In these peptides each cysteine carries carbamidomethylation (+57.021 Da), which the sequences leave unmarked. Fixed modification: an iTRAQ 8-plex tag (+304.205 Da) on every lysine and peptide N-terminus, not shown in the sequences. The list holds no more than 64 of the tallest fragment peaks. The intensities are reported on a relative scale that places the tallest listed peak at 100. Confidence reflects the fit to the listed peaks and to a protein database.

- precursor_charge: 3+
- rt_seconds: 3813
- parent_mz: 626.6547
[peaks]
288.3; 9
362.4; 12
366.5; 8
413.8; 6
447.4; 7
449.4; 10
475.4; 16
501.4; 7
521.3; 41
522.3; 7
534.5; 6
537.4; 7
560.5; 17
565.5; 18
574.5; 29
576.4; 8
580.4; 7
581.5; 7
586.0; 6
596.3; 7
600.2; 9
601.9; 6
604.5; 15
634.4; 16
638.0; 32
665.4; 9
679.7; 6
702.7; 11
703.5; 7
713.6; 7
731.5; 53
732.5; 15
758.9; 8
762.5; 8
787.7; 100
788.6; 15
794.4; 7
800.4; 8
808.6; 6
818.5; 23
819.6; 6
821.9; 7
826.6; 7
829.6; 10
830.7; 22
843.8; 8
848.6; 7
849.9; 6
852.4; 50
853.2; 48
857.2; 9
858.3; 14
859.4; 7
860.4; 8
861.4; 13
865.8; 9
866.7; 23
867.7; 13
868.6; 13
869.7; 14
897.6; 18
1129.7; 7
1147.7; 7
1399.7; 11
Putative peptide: none found
Precursor neutral mass: 1876.942 Da

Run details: The sample was prepared from Rattus rattus. The sample: material: INS-1E insulinoma cells; strain: INS-1E. Digestion: trypsin. Measured on LTQ Orbitrap Velos (CID). Fragment tolerance: 0.5 m/z.